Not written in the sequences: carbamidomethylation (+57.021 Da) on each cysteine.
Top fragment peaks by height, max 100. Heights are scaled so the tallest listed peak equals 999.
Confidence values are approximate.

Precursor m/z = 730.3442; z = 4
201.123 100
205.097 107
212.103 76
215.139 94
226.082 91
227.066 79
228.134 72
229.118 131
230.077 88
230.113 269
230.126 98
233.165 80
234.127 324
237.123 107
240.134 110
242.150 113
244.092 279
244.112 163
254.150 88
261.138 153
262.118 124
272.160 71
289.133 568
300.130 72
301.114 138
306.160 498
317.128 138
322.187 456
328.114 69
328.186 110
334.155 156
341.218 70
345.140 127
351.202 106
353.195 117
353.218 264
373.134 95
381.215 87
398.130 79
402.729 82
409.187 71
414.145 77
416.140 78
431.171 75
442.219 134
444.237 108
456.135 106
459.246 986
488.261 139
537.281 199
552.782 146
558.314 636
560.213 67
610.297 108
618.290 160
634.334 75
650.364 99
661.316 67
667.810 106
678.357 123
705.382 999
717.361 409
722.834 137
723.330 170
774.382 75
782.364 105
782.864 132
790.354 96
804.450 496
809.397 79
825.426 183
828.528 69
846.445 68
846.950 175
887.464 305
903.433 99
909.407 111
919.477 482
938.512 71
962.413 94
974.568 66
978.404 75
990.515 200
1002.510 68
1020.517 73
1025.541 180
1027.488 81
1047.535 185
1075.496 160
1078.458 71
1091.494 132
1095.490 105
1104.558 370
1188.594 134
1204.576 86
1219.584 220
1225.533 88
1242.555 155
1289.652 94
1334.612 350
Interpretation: WFNEEKGFGFITQDN[+0.9840]GGADVFVHFR
Confidence in the match: very strong, 99%
Modifications: deamidation on N15; Chemical formula: C136H184N34O39; Mass error: +0.6 ppm; Bonds covered: 15 of 24; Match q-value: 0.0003; Order not shown by the fragments: W1-F2, N3-G9, T12-Q13, F24-R25
Peak identities:
- y5, 705.382
- y3, 459.246
- y4, 558.314
- a2, 306.160
- y6, 804.450
- y7, 919.477
- y2, 322.187
- y10, 1104.558
- y12, 1334.612
- NE internal, 244.092
- TQ internal, 230.113
- y11, 1219.584
- y8, 990.515
- y9, 1047.535
- y13-NH3++, 723.330
- b2, 334.155
- b10, 1242.555
- y10++, 552.782
- N[+0.9840]GGA internal, 301.114
- y13-H2O++, 722.834
- y3-NH3, 442.219
- y14++ 13C, 782.864
- TQD internal, 345.140
- FN internal, 262.118
- y5++, 353.195
- y11++, 610.297
- GF internal, 205.097
- y12++, 667.810
- y14++, 782.364
- b9, 1095.490
- y16-H2O++, 903.433
- y3++, 230.126
- NEE internal, 373.134
- IT internal, 215.139
- NE-H2O internal, 226.082
- N[+0.9840]GG internal, 230.077
- b10-NH3, 1225.533
- y6++, 402.729
- QDN[+0.9840]G internal, 416.140
- TQ-H2O internal, 212.103
- b3-NH3, 431.171
- b9-NH3, 1078.458
- GFGF internal, 409.187
- b4-NH3, 560.213

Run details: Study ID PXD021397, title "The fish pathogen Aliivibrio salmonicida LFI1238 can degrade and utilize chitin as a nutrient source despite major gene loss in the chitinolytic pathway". Sample origin: Aliivibrio salmonicida LFI1238. Conditions of this sample: strain: LFI1238; medium: minimal medium with 1% beta-chitin as sole carbon source; time: mid-exponential phase. The proteins were cleaved with trypsin. The mass spectrometer used was Q Exactive, with HCD as the fragmentation method.